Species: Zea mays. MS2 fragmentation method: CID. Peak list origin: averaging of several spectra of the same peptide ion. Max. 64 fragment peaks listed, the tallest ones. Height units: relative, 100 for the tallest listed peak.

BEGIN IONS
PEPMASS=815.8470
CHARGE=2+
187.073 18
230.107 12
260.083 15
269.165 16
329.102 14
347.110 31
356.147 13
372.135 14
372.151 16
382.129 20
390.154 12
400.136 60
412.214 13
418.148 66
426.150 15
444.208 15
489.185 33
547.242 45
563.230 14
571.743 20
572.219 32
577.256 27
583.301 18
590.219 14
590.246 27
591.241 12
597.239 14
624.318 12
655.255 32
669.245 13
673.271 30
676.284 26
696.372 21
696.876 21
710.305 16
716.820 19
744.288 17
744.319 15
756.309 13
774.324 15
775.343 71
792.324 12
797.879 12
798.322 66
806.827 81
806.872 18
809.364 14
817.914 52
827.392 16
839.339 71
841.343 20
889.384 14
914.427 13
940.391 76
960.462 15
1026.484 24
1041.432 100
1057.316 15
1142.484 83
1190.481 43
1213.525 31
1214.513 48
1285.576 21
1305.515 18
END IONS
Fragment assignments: 230.107: int. SAA, 260.083: b3, 329.102: b4-H2O, 347.110: b4, 390.154: a5, 400.136: b5-H2O, 418.148: b5, 489.185: b6, 547.242: y4, 563.230: y9-NH3^2, 571.743: y9^2, 572.219: b7-H2O, 673.271: b8-H2O, 676.284: y5, 774.324: b9-H2O, 792.324: b9, 806.827: prec-H2O^2, 839.339: y6, 940.391: y7, 1041.432: y8, 1142.484: y9, 1213.525: y10
Rank 1: DSGSAATTTYEN[+0.9840]YLH (99%)
Formula: C69H99N17O29
Order not shown by the fragments: D1-G3, N12-H15